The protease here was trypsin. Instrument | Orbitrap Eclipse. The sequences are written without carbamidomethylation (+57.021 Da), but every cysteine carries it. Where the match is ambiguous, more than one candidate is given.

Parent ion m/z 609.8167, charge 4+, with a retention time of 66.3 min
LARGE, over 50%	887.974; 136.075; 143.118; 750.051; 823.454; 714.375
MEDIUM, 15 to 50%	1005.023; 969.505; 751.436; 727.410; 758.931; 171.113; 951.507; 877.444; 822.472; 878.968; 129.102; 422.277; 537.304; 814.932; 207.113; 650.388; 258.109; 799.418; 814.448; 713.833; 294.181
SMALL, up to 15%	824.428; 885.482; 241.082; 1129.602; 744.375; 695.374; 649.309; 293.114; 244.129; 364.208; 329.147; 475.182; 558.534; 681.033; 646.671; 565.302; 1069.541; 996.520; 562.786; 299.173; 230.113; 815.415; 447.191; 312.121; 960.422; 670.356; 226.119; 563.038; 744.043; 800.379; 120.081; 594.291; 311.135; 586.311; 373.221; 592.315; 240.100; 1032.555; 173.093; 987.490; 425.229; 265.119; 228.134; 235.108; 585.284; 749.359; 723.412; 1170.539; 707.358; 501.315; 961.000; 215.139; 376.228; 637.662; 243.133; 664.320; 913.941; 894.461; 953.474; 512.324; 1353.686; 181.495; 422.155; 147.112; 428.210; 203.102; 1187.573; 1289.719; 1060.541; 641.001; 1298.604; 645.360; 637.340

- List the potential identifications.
  AVQEAYEEARPLQEATIDKFK
Confidence: near certain, 99%

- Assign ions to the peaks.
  {"120.08": "imm(F)", "129.10": "y1-H2O", "136.08": "imm(Y)", "143.12": "a2", "147.11": "y1", "171.11": "b2", "173.09": "internal AT", "207.11": "internal AY-CO", "215.14": "internal TI", "228.13": "internal VQ", "230.11": "internal QE-CO", "235.11": "internal AY", "240.10": "internal QE-H2O", "244.13": "internal DK", "258.11": "internal QE", "265.12": "internal YE-CO", "293.11": "internal YE", "294.18": "y2", "299.17": "b3", "311.14": "internal QEA-H2O", "329.15": "internal QEA", "422.16": "internal YEE", "422.28": "y3", "428.21": "b4", "537.30": "y4", "592.32": "y15+++", "645.36": "y11++", "646.67": "y16+++", "650.39": "y5", "670.36": "y17+++", "723.41": "y12++", "751.44": "y6", "758.93": "y13++", "814.45": "y14-H2O++", "814.93": "y14-NH3++", "822.47": "y7", "823.45": "y14++", "878.97": "y15-H2O++", "887.97": "y15++", "951.51": "y8", "961.00": "y16-NH3++", "969.51": "y16++", "996.52": "y17-NH3++", "1005.02": "y17++", "1060.54": "y18-H2O++", "1069.54": "y18++", "1289.72": "y11"}
Likely interfering peptide: LREISDYQLEADKLNQPFGTPEKPTR (5+), giving y3 373.22, y4 501.32, b4 512.32, b6 714.38, y6 727.41, b7 877.44, y8 885.48, y9 1032.56, y10 1129.60